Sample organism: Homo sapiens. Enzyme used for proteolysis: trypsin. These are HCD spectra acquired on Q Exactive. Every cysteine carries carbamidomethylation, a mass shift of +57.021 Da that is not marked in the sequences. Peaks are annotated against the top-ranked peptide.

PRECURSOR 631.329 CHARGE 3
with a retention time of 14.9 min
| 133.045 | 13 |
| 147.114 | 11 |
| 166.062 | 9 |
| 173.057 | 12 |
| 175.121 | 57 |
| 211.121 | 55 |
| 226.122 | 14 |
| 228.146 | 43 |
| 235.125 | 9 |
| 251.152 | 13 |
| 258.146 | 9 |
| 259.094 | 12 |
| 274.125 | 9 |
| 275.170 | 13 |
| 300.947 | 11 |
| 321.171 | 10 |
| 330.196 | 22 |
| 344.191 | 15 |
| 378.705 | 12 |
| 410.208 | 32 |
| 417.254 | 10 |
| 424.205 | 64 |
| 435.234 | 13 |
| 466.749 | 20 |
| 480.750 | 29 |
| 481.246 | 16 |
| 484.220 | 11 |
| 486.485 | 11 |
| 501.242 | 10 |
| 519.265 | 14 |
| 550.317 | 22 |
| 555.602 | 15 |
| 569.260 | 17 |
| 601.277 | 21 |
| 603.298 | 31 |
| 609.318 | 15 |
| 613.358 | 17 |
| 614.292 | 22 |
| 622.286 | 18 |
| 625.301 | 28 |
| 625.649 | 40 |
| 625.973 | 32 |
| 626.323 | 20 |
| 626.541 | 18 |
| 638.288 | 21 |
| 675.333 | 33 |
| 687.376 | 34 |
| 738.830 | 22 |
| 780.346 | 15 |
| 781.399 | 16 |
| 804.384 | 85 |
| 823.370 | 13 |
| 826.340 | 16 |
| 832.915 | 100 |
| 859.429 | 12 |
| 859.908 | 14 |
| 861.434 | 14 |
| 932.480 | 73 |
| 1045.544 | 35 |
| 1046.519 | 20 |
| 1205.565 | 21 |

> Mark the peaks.
175.121: y1
417.254: y3
675.333: y5
804.384: y6
932.480: y7
466.749: y7^2+
1045.544: y8
1205.565: y9
603.298: y9^2+
832.915: y13^2+
228.146: b2
550.317: b5
687.376: b6
344.191: b6^2+
424.205: b7^2+
480.750: b8^2+
609.318: b10^2+
859.429: b14^2+
211.121: b2-NH3
625.649: prec-NH3^3+
226.122: int. PQ
258.146: int. KE
259.094: int. EE
274.125: int. CL
133.045: C(cam) immonium

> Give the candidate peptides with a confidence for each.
{"ARPPQHCLKEEELER": "firm, 99%"}

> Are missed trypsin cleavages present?
1, on the C-terminal side of K9.

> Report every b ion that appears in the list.
b2, b5, b6, b7, b8, b10 and b14.

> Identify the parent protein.
Phospholipid phosphatase 2 (PLPP2, O43688), residues 249 to 263.

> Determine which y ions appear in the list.
y1, y3, y5, y6, y7, y8, y9 and y13.